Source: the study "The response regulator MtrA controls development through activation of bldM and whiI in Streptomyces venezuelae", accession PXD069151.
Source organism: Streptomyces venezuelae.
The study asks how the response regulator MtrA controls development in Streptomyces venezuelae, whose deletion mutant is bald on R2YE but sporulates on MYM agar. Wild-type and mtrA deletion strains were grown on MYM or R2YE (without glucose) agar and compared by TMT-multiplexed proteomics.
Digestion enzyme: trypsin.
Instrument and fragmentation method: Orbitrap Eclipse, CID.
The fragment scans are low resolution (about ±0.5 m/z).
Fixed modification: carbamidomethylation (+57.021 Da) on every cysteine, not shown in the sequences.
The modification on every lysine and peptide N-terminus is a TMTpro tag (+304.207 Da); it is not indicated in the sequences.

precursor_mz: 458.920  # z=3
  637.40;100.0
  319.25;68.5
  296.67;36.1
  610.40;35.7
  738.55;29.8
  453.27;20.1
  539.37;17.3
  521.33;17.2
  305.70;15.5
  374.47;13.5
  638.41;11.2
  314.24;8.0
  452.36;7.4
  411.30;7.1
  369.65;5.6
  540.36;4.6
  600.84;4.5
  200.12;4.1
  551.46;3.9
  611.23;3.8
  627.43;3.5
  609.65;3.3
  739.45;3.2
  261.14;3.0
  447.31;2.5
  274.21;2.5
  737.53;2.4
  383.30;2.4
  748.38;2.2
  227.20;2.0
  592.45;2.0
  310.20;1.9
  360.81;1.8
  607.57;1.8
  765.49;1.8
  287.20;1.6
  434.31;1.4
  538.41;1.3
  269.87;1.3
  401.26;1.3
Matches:
1. FSAQPEHVR (99%)
Theoretical neutral mass: 1373.7376 Da
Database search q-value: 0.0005
Measured neutral mass: 1373.738 Da
Peak labels:
* 274.21 = y(2)
* 411.30 = y(3)
* 637.40 = y(5)
* 319.25 = y(5)++
* 765.49 = y(6)
* 383.30 = y(6)++
* 452.36 = b(1)
* 539.37 = b(2)
* 610.40 = b(3)
* 305.70 = b(3)++
* 738.55 = b(4)
* 551.46 = b(7)++
* 600.84 = b(8)++
* 748.38 = y(6)-NH3
* 374.47 = y(6)-H2O++
* 521.33 = b(2)-H2O
* 611.23 = b(3) M+1
* 638.41 = y(5) M+1
* 739.45 = b(4) M+1